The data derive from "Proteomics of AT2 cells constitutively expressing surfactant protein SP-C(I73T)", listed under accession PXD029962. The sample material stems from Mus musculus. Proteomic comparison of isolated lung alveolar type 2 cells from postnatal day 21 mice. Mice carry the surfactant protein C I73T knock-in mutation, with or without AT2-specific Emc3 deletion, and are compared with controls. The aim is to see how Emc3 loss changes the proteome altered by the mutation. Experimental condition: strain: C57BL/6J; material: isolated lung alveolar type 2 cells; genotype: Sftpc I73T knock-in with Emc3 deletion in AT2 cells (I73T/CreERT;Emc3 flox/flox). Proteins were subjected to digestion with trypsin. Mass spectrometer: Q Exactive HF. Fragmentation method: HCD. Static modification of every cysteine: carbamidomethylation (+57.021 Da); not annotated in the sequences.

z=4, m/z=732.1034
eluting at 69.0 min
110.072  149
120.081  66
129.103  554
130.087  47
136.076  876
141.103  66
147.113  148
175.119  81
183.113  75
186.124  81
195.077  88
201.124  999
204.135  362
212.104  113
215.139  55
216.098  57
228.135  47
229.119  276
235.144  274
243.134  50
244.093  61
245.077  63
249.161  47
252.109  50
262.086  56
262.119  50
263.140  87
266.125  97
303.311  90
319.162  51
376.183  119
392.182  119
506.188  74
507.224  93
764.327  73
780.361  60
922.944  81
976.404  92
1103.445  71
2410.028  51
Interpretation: DLYVNPNHQATLGQERLPDQEMGDGK, 90%
Elemental formula: C123H193N37O44S
Error: +4.2 ppm
Intensity explained: 84%
Bonds covered: 11 of 25
Source protein: Brefeldin A-inhibited guanine nucleotide-exchange protein 2 (Arfgef2, A2A5R2)
Residues: 587-612
Ions assigned: 110.072 is imm. H; 129.103 is y1-H2O; 130.087 is y1-NH3; 136.076 is imm. Y; 147.113 is y1; 186.124 is y2-H2O; 201.124 is a2; 204.135 is y2; 212.104 is int(NP); 215.139 is int(TL); 216.098 is int(DQ-CO); 229.119 is b2; 235.144 is int(YV-CO); 244.093 is int(DQ); 252.109 is int(NH); 263.140 is int(YV); 266.125 is int(HQ); 319.162 is y3; 376.183 is y4; 392.182 is b3; 507.224 is y5; 764.327 is y7; 780.361 is y14 2+; 922.944 is y17 2+; 976.404 is y9